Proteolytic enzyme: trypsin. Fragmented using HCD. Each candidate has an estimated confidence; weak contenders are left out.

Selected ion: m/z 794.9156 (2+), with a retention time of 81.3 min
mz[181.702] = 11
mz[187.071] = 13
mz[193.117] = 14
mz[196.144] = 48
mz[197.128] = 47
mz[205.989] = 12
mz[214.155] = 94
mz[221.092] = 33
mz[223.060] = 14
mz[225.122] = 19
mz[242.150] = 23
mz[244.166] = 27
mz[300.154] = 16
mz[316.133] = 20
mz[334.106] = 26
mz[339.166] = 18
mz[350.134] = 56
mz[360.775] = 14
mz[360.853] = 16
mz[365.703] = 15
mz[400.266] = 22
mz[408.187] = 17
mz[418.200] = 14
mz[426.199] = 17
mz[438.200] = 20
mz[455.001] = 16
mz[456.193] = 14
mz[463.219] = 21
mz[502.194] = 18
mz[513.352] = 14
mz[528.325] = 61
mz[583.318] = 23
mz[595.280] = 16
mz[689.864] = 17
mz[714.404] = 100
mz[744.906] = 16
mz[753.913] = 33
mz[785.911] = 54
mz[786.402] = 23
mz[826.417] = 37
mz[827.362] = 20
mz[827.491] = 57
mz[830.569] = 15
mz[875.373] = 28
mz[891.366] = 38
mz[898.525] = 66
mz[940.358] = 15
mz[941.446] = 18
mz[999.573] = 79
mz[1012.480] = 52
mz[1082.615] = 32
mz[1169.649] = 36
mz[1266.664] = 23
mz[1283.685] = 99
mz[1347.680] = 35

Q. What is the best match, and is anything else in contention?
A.
1. QINSM[+15.9949]TALWQRPK [0.99]

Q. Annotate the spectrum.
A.
m/z 214.155: a2+
m/z 225.122: b2-NH3+
m/z 242.150: b2+
m/z 244.166: y2+
m/z 339.166: b3-NH3+
m/z 400.266: y3+
m/z 426.199: b4-NH3+
m/z 528.325: y4+
m/z 714.404: y5+
m/z 785.911: precursor-H2O++
m/z 786.402: precursor-NH3++
m/z 827.491: y6+
m/z 898.525: y7+
m/z 999.573: y8+
m/z 1082.615: y9-CH4SO+
m/z 1169.649: y10-CH4SO+
m/z 1283.685: y11-CH4SO+
m/z 1347.680: y11+
Probably co-isolated: YGELIADTHAVNER [z=2] - b2+ 221.092, b3+ 350.134, b4+ 463.219, y7+ 826.417, y8+ 941.446, y9+ 1012.480